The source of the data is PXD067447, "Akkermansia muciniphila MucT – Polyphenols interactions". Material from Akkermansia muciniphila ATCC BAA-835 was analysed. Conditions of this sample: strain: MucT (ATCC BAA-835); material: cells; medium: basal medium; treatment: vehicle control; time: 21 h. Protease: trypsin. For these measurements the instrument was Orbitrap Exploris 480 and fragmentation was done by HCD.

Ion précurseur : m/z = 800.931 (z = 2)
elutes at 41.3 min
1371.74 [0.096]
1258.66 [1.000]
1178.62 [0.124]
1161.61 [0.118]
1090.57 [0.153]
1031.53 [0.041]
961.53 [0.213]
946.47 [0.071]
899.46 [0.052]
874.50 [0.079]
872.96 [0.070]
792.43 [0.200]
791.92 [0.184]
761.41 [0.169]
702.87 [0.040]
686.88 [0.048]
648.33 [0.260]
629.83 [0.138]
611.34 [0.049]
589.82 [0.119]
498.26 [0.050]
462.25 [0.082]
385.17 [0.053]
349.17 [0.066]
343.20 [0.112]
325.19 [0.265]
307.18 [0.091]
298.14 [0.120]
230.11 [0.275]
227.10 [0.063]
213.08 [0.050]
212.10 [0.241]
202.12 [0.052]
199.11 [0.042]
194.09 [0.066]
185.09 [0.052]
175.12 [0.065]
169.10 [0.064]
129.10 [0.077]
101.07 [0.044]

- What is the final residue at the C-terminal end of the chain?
  Arginine, symbol R.

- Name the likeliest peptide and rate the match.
  QTLPAESLIWIC[Propionamide]R (90%)

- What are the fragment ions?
  y1 175.12, y2 349.17, y3 462.25, y4 648.33, y5 761.41, y6 874.50, y7 961.53, y8 1090.57, y9 1161.61, y10 1258.66, y10^2 629.83, y11 1371.74, b2 230.11, b3 343.20, b2-18 212.10, b2-17 213.08, b3-18 325.19, a1 101.07, a2 202.12, precursor-18^2 791.92, internal-PA 169.10, internal-PAE 298.14, internal-PAES 385.17, internal-PAESL 498.26, internal-PAESLI 611.34, precursor-18^2 isotope 792.43

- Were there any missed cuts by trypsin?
  No missed cleavages.